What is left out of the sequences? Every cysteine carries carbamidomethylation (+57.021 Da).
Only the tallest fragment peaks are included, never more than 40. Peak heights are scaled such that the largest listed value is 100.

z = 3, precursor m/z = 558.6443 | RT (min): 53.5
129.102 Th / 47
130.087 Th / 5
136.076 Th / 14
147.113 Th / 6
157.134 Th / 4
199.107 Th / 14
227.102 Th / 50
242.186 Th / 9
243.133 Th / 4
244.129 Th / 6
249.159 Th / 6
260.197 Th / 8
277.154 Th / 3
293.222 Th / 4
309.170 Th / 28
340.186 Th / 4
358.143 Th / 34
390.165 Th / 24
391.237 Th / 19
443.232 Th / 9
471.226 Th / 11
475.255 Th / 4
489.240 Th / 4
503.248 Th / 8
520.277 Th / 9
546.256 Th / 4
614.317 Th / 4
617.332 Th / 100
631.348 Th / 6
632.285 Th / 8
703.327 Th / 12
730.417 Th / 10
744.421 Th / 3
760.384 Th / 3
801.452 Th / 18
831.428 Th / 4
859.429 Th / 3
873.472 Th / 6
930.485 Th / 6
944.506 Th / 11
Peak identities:
147.113 y1
260.197 y2
391.237 y3
520.277 y4
617.332 y5
309.170 y5++
730.417 y6
801.452 y7
242.186 b2
631.348 b5
744.421 b6
873.472 b7
944.506 b8
129.102 y1-H2O
130.087 y1-NH3
503.248 y4-NH3
614.317 b5-NH3
199.107 int(PE-CO)
227.102 int(PE)
243.133 int(LQ[Deamidated])
249.159 int(YL-CO)
277.154 int(YL)
340.186 int(LPE)
358.143 int(PEM)
390.165 int(PEY)
471.226 int(LPEM)
703.327 int(PEYLQ[Deamidated]A)
136.076 Imm-Y
Interpretation: LKPEYLQ[Deamidated]ALPEMLK (99%)
Formula: C78H128N16O22S
Theoretical neutral mass: 1672.9110 Da
Error: +0.1 ppm
From protein: Glutathione S-transferase Mu 2 (GSTM2, P28161)
Residues: 123-136
Protein's organism: Homo sapiens
Stretches of unproven order: L1-K2, P3-Y5

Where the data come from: The sample comes from Homo sapiens. The digesting enzyme was trypsin. MS2 fragmentation method: HCD.